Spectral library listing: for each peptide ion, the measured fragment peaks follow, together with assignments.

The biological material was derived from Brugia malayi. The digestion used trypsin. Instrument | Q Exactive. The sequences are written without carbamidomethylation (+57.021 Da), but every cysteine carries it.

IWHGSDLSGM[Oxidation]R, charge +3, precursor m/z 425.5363
100.087 10
102.055 8
104.053 8 immonium M
110.071 100 immonium H
112.087 7 immonium R-17
115.086 5
116.070 10
120.080 18
129.102 31
130.064 11
130.086 15
132.080 8
136.075 10
141.102 11
145.060 6 int. GS
147.112 18
158.092 20 y1-17
159.091 22 immonium W
166.061 5
167.092 6 int. HG-28
170.059 8
173.128 6 int. LS-28
175.118 38 y1
195.087 25 int. HG
199.180 9
201.122 17 int. LS
215.138 6
217.136 6
218.149 6
224.117 11
233.606 13 y4^2
241.129 5
258.155 7 y2-64
282.118 8 int. HGS
298.149 6
307.117 10
315.176 48 y3-64
322.153 5 y2
324.144 25 int. WH
348.657 14 b6^2
357.247 6
375.184 5
379.133 7
379.173 42 y3
385.180 5
391.201 17
397.144 43 int. HGSD
402.182 5
402.207 81 y4-64
437.227 13 b3
443.242 5
466.205 60 y4
488.216 6 y9^2
515.290 11 y5-64
524.218 5
524.719 5
566.196 7
581.254 11 y10^2
583.224 15
605.337 6
678.294 6 b6-18
696.306 45 b6
774.368 9 y8-64
809.386 8 b7
Assignment confidence: very strong